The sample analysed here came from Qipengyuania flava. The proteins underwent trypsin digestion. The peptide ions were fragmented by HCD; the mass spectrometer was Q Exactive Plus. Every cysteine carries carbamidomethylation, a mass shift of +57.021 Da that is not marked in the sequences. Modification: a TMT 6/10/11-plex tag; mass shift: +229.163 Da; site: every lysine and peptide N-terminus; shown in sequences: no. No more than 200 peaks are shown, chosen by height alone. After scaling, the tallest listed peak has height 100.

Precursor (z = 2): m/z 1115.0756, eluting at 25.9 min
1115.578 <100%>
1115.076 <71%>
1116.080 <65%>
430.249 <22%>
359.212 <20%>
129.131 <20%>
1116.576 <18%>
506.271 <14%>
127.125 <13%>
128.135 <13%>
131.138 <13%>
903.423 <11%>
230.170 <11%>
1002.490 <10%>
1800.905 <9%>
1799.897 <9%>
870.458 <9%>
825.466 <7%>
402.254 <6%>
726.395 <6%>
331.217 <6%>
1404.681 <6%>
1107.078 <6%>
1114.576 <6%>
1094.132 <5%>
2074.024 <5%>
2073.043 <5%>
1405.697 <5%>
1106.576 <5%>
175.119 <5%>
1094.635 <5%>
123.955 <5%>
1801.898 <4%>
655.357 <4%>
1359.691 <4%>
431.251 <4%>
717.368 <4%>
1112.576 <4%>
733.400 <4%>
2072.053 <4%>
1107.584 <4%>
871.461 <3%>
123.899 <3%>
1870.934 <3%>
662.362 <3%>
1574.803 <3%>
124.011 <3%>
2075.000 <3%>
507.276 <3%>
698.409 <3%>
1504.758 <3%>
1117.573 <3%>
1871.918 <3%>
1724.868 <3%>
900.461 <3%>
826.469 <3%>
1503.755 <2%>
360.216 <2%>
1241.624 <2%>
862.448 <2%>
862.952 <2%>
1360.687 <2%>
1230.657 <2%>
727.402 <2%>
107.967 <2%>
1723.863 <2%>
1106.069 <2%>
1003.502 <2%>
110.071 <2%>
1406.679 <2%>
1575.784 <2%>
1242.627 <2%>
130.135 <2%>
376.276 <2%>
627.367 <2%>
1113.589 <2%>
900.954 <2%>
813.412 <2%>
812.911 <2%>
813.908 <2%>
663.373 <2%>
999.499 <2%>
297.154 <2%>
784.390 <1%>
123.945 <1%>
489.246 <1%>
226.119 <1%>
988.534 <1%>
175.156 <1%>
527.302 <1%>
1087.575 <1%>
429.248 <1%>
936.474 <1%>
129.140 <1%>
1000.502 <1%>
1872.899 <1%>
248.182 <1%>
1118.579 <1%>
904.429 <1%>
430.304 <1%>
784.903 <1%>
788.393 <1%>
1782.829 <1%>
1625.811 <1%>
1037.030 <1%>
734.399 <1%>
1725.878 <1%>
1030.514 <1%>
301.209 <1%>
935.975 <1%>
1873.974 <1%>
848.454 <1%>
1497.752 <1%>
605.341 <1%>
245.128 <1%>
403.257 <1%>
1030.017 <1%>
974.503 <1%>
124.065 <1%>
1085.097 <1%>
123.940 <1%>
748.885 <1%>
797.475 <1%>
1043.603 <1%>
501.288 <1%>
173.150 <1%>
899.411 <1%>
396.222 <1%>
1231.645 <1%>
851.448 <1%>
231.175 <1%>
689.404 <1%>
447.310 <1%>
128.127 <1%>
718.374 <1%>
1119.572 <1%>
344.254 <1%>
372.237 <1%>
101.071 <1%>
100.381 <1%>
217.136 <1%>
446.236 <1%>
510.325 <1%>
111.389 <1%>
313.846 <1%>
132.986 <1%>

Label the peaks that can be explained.
175.119 y1 +R; 506.271 y4 +PFS; 605.341 y5 +V; 662.362 y6 +G; 733.400 y7 +A; 870.458 y8 +H; 999.499 y9 +E; 1112.576 y10 +L; 1241.624 y11 +E; 1404.681 y12 +Y; 1503.755 y13 +V; 1574.803 y14 +A; 1799.897 y16 +PQ; 900.461 y16²⁺; 1870.934 y17 +A; 935.975 y17²⁺; 359.212 b1 +E; 430.249 b2 +A; 527.302 b3 +P; 655.357 b4 +Q; 726.395 b5 +A; 825.466 b6 +V; 988.534 b7 +Y; 1230.657 b9 +EL; 1359.691 b10 +E; 748.885 b11²⁺ +H; 784.390 b12²⁺ +A; 812.911 b13²⁺ +G; 1723.863 b14 +V; 862.448 b14²⁺; 245.128 y2-NH3; 489.246 y4-NH3; 331.217 a1; 402.254 a2; 627.367 a4; 797.475 a6; 1106.069 precursor-H2O²⁺; 1106.576 precursor-NH3²⁺; 1115.076 precursor²⁺; 226.119 internal PQ; 297.154 internal APQ; 396.222 internal PQAV; 101.071 immonium Q; 110.071 immonium H; 230.170 tag ion; 127.125 reporter; 128.127 reporter; 128.135 reporter; 129.131 reporter; 129.140 reporter; 130.135 reporter; 131.138 reporter; 231.175 tag ion+i; 360.216 b1+i; 403.257 a2+i; 431.251 b2+i; 507.276 y4+i; 727.402 b5+i; 734.399 y7+i; 813.412 b13²⁺+i; 813.908 b13²⁺+2i; 826.469 b6+i; 862.952 b14²⁺+i; 871.461 y8+i; 936.474 y17²⁺+i; 1000.502 y9+i; 1107.078 precursor-NH3²⁺+i; 1107.584 precursor-NH3²⁺+2i; 1115.578 precursor²⁺+i; 1116.080 precursor²⁺+2i; 1116.576 precursor²⁺+3i; 1242.627 y11+i; 1360.687 b10+i; 1504.758 y13+i; 1724.868 b14+i; 1725.878 b14+2i; 1800.905 y16+i; 1801.898 y16+2i

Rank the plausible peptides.
EAPQAVYELEHAGVPFSR
Confidence: 0.99